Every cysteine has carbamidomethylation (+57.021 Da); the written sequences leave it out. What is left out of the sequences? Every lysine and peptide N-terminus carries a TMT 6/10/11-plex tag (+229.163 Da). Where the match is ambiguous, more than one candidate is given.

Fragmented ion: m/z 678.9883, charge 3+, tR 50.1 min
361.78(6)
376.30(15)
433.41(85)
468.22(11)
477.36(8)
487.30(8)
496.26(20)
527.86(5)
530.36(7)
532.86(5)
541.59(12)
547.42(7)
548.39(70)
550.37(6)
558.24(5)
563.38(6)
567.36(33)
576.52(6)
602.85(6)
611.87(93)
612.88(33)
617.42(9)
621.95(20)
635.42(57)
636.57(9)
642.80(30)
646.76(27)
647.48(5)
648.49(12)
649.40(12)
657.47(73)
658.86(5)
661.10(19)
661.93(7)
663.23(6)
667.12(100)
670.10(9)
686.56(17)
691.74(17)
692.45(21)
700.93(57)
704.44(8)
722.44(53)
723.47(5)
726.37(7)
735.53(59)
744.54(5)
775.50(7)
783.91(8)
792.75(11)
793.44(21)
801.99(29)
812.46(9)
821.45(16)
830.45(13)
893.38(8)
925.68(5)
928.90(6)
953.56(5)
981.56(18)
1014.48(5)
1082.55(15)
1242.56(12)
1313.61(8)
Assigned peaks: y1 376.30, y2 433.41, y3 548.39, y4 635.42, y5 722.44, y5++ 361.78, y7++ 477.36, y8++ 527.86, b3 563.38, b4 692.45, b5 821.45, b6 981.56, b7 1082.55, b8 1242.56, b8++ 621.95, b9 1313.61, b9++ 657.47, b10++ 700.93, b11++ 744.54, b12++ 801.99, b13++ 830.45, y3-H2O 530.36, y4-H2O 617.42, y5-H2O 704.44, y6-H2O 775.50, b7-H2O++ 532.86, b9-H2O++ 648.49, b11-H2O++ 735.53, y4 isotope 636.57, y5 isotope 723.47
Putative IDs:
  YGLEECTCASSDGK (secure, 99%)
Calculated monoisotopic mass: 2033.9440 Da
Precursor mass error: -0.5 ppm
Bond coverage: 11 of 13
Source protein: Disintegrin and metalloproteinase domain-containing protein 10 (ADAM10, O14672)
Location: 575-588
Species: Homo sapiens

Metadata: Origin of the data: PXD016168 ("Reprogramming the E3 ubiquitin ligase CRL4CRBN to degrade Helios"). Taxonomy: Homo sapiens. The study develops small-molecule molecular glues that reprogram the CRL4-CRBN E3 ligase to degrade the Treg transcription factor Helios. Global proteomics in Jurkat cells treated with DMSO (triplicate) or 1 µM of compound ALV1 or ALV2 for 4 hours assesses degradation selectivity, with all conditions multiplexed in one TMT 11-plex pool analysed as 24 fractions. The sample: run type: fraction series; strain: Jurkat; material: cells; health: T-cell acute lymphoblastic leukemia cell line; time: 4 hours; tmt channels: vehicle (DMSO) x3, ALV1 1 µM, ALV2 1 µM; fraction: 22. The protease here was trypsin. Recorded with CID fragmentation (instrument: Orbitrap Fusion Lumos). Fragments were measured at unit resolution, so match them within 0.5 m/z.